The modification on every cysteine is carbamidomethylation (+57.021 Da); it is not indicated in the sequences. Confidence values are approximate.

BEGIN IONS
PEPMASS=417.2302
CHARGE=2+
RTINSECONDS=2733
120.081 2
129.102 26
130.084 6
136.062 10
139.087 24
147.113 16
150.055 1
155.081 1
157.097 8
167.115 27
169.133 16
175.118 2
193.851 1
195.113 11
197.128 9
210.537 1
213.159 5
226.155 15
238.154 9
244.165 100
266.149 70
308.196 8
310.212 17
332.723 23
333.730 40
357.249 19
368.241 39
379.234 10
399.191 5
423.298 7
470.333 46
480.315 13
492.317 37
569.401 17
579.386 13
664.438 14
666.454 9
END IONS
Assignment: S[Phospho]PVLLPK
Posterior probability: 99%
Not ruled out: none close
Modifications: phosphorylation on S1
Theoretical neutral mass: 832.4460 Da
Precursor error: -0.1 ppm
Protein: Protein bicaudal D homolog 2 (Bicd2, Q921C5)
Order not shown by the fragments: none
Interpreted peaks:
244.165 y(2)
266.149 b(3)-H3PO4
470.333 y(4)
333.730 y(6)²⁺
368.241 prec-H3PO4²⁺
492.317 b(5)-H3PO4
129.102 y(1)-H2O
357.249 y(3)
569.401 y(5)
310.212 PVL internal
169.133 PV-CO internal
147.113 y(1)
226.155 y(2)-H2O
379.234 b(4)-H3PO4
666.454 y(6)
197.128 PV internal
423.298 PVLL internal
130.084 y(1)-NH3
213.159 VL internal

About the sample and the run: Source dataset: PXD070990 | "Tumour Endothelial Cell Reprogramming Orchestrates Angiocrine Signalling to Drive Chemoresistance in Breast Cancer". Organism of origin: Mus musculus. Cells lysed in 8 M urea, reduced, alkylated, trypsin-bead digested, C18 desalted; phosphopeptides enriched with TiO2; label-free LC-MS/MS on Q Exactive, Mascot search, Pescal quantification. Sample details: strain: MMTV-PyMT tumour-derived cancer cells; material: cultured tumour epithelial cells; time: 2 days; extract: phosphopeptides (TiO2 enrichment). Proteins were digested with trypsin. Run on Q Exactive.